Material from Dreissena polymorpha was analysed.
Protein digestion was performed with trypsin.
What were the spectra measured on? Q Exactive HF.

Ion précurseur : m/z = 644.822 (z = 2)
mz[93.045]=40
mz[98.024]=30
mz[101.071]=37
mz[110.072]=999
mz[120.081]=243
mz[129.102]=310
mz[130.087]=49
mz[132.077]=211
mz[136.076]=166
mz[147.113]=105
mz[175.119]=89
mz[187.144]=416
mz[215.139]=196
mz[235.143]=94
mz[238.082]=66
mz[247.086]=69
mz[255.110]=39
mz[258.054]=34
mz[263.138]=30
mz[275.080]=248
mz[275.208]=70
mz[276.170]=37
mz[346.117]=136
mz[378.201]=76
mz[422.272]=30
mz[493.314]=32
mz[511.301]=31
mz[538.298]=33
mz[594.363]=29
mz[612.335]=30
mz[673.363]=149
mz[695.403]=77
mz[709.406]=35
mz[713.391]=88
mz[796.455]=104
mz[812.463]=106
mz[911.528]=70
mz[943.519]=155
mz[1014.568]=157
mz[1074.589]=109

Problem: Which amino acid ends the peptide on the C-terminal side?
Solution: Lysine [K].

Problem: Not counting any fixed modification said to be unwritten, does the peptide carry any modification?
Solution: Yes, it bears carbamidomethylation on C2.

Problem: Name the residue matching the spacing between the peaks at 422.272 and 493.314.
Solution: gap=71.042; residue=alanine (A); residue mass=71.037

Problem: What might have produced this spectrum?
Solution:
1. NC(+57.02)AFTTTAFKK | 99%

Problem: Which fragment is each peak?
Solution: 120.081 [immonium F]; 129.102 [y1-H2O]; 130.087 [y1-NH3]; 147.113 [y1]; 247.086 [a2]; 258.054 [b2-NH3]; 275.080 [b2]; 275.208 [y2]; 346.117 [b3]; 422.272 [y3]; 493.314 [y4]; 594.363 [y5]; 695.403 [y6]; 796.455 [y7]; 943.519 [y8]; 1014.568 [y9]